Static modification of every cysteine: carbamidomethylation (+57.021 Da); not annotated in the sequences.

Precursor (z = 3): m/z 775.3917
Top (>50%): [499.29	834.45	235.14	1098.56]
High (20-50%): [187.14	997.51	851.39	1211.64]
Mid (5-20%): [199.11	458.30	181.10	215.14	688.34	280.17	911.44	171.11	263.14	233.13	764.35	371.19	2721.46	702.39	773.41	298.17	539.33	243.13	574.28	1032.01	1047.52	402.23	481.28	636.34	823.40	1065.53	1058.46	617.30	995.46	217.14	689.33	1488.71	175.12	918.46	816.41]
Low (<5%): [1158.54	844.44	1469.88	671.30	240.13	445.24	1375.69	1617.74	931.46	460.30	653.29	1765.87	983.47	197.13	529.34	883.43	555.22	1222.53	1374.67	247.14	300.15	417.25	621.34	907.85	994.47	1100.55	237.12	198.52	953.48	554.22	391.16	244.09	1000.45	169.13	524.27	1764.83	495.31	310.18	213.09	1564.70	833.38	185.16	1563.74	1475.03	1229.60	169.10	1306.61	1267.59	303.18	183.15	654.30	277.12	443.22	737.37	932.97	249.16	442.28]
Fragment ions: y4+ at 402.23, y5+ +P at 499.29, y6+ +H at 636.34, y8+ +PT at 834.45, y9+ +Y at 997.51, y10+ +T at 1098.56, y11+ +I at 1211.64, y15+ at 1764.83, b2+ +YV at 263.14, y5-H2O+ at 481.28, b4-H2O+ at 443.22, a2+ at 235.14, int VP-CO at 169.13, int PT-CO at 171.11, int PT-H2O at 181.10, int IT-CO at 187.14, int VP at 197.13, int PT at 199.11, int IT at 215.14, int EN at 244.09, int VF at 247.14, int FE at 277.12, int VPT-H2O at 280.17, int VPT at 298.17, int FEN at 391.16, int PTVF at 445.24, int PTVFE at 574.28
Proposed peptide: YVPTVFENYITYPTHPPTGK, 0.90
Modified residues: none; Formula: C111H158N24O31; Theoretical neutral mass: 2323.1525 Da; Mass error: +0.3 ppm; Protein match: RHO1 protein (SMACR_08281, A0A8S8ZMJ0); Species: Sordaria macrospora; Measured neutral mass: 2323.153 Da; Residues whose order the peaks leave open: Y1-V2, P3-V5, F6-Y9, P13-T14, P17-K20

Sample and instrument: The sample derives from Sordaria macrospora. Conditions of this sample: strain: R19027 (wild type); genotype: wild type; genome: PRJNA391581; material: mycelium; time: 7 days; medium: BMM liquid medium; method: trypsin digestion, pH 8. Protease used: trypsin.